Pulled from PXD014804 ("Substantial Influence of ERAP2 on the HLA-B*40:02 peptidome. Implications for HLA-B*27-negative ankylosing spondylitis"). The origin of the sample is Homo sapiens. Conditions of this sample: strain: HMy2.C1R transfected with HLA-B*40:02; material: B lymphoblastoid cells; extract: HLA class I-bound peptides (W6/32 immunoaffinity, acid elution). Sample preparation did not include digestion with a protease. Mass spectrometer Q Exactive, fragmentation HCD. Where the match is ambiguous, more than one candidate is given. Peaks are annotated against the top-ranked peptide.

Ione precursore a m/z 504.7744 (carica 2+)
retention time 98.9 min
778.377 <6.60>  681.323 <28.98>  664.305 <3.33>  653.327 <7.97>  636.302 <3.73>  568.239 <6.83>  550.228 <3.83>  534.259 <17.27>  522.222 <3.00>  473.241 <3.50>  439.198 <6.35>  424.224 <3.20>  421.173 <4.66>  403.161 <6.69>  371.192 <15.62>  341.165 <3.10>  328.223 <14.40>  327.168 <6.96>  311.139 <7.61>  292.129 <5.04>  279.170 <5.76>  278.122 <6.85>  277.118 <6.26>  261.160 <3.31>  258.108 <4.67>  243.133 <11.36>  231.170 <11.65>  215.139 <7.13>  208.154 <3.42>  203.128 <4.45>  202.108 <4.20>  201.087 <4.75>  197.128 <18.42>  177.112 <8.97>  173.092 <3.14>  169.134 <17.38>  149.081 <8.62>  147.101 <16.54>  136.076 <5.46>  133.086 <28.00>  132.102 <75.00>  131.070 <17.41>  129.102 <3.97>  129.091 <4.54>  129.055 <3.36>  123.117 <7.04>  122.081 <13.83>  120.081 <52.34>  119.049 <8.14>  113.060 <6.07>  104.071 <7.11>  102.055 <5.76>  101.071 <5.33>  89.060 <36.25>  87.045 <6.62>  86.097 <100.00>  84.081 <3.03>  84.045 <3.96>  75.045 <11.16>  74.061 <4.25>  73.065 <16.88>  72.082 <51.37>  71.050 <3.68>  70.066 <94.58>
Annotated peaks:
132.102  y1
231.170  y2
328.223  y3
243.133  b2
371.192  b3
534.259  b4
681.323  b5
778.377  b6
215.139  a2
653.327  a5
169.134  internal PV-CO
197.128  internal PV
258.108  internal EQ
292.129  internal QY
311.139  internal YF
403.161  internal EQY-H2O
421.173  internal EQY
439.198  internal QYF
568.239  internal EQYF
70.066  P immonium
72.082  V immonium
84.045  E-H2O immonium
86.097  L/I immonium
101.071  Q immonium
102.055  E immonium
120.081  F immonium
136.076  Y immonium
Leading candidate: IEQYFPVL, probability 99%
Modifications: none | Share of listed intensity explained: 67% | Backbone bonds with an ion: 6 of 7 | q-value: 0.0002